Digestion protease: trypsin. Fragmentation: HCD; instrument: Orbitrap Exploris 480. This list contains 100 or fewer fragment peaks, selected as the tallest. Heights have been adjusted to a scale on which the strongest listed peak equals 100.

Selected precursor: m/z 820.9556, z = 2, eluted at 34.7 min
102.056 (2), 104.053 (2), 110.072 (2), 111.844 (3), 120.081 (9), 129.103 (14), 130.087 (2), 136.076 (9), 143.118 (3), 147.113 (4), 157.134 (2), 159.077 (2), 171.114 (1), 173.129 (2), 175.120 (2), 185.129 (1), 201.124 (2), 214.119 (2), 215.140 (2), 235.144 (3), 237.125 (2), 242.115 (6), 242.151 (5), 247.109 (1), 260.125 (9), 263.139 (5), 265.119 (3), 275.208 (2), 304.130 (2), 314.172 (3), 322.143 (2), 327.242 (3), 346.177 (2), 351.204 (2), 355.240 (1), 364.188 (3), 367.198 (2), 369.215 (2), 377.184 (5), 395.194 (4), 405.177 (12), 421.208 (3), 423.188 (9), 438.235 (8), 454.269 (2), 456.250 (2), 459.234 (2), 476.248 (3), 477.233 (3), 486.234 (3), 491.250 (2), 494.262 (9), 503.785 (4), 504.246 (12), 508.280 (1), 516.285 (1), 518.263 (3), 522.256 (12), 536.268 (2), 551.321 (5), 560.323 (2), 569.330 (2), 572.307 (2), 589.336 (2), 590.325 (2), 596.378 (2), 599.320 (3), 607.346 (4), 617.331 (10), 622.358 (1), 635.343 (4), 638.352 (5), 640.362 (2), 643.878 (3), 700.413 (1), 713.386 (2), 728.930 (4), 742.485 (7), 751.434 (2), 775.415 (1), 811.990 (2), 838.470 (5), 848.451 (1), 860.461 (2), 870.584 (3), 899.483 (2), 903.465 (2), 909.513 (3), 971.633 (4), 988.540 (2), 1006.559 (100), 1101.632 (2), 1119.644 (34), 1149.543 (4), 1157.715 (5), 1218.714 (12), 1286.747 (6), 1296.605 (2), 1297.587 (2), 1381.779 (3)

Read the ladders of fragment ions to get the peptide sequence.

The precursor appears at m/z 820.9556 with charge 2+; its neutral mass is 1639.897 Da.

Start at 19.018 (water plus a proton) and follow the y series from the C-terminus:
y1 147.113: +128.095 = K
y3 367.198: +220.085 = a gap that fits G + Y (order open)
y4 438.235: +71.037 = A
y5 551.321: +113.086 = L/I
y6 638.352: +87.031 = S
y7 751.434: +113.082 = L/I
y8 838.470: +87.036 = S
y9 909.513: +71.043 = A
y10 1006.559: +97.046 = P
y11 1119.644: +113.085 = L/I
y12 1218.714: +99.070 = V
y13 1381.779: +163.065 = Y
From the last y ion to the whole peptide (MH+): 259.12 = a gap that fits C + R, or K + M (order open)

The b series goes from the N-terminus, and its starting value is a proton (1.007):
b2 159.077: +158.070 = a gap that fits A + S, or G + T (order open)
b3 260.125: +101.048 = T
b4 423.188: +163.063 = Y
b5 522.256: +99.068 = V
b6 635.343: +113.087 = L/I

What the steps support is <158.070>TYVLPASLSLA<220.085>K; they leave the rest open. L = Leu or Ile.

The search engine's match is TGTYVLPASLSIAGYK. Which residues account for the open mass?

The gap of 158.070 is TG, calculated 158.069.
The gap of 220.085 is GY, calculated 220.085.
The whole peptide comes to 1639.882 Da, against 1639.897 measured.

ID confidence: confident, 99%
Fragment ions: 129.10 y1-H2O+, 130.09 y1-NH3+, 136.08 immonium Y, 147.11 y1+, 157.13 IA-CO internal, 159.08 b2+, 173.13 SL-CO internal, 185.13 IA internal, 201.12 SL internal, 235.14 YV-CO internal, 237.13 TY-CO internal, 242.12 b3-H2O+, 242.15 IAG internal, 247.11 TY-H2O internal, 260.13 b3+, 263.14 YV internal, 265.12 TY internal, 304.13 GTY-H2O internal, 322.14 GTY internal, 346.18 TYV-H2O internal, 364.19 TYV internal, 367.20 y3+, 369.22 LPAS internal, 395.19 a4+, 405.18 b4-H2O+, 421.21 y4-NH3+, 423.19 b4+, 438.24 y4+, 494.26 a5+, 503.79 y10++, 504.25 b5-H2O+, 522.26 b5+, 551.32 y5+, 560.32 y11++, 569.33 PASLSI internal, 607.35 a6+, 617.33 b6-H2O+, 635.34 b6+, 638.35 y6+, 751.43 y7+, 838.47 y8+, 909.51 y9+, 988.54 y10-H2O+, 1006.56 y10+, 1101.63 y11-H2O+, 1119.64 y11+, 1218.71 y12+, 1381.78 y13+